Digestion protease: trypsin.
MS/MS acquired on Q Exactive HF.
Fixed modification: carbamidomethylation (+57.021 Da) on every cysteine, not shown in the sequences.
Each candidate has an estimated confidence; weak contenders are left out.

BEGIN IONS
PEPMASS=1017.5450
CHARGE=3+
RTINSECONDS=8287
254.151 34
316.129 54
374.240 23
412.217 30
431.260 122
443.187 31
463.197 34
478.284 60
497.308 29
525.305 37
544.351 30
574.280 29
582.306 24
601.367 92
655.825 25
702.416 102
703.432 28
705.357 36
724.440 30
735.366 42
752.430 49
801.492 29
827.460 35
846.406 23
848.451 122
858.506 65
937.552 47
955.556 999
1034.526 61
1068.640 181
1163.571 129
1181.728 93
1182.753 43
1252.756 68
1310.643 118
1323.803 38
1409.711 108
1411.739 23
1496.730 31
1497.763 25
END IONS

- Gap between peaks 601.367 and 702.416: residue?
  Observed 101.049, residue mass 101.048, matched to threonine (T).

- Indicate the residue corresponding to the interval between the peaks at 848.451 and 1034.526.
  They sit 186.075 apart, and that matches tryptophan (W) (residue mass 186.079).

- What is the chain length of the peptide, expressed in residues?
  A total of 31 residues.

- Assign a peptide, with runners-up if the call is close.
  KVGADTYIWEFVSGSSAALLPGVTGIGGLGK, 99%

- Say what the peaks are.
  y4 (374.240) | y5 (431.260) | y6 (544.351) | y7 (601.367) | y8 (702.416) | y9 (801.492) | y10 (858.506) | y11 (955.556) | y11(2+) (478.284) | y12 (1068.640) | y13 (1181.728) | y14 (1252.756) | y15 (1323.803) | b7 (735.366) | b8 (848.451) | b9 (1034.526) | b10 (1163.571) | b11 (1310.643) | b11(2+) (655.825) | b12 (1409.711) | b12(2+) (705.357) | b13 (1496.730) | y11-H2O (937.552) | int(PGV) (254.151) | int(WE) (316.129) | int(PGVTG) (412.217) | int(WEF) (463.197) | int(PGVTGI) (525.305)

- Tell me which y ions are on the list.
  y4, y5, y6, y7, y8, y9, y10, y11, y12, y13, y14 and y15.

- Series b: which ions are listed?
  b7, b8, b9, b10, b11, b12 and b13.

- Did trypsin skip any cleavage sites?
  Missed cleavage count: 1; located after K1.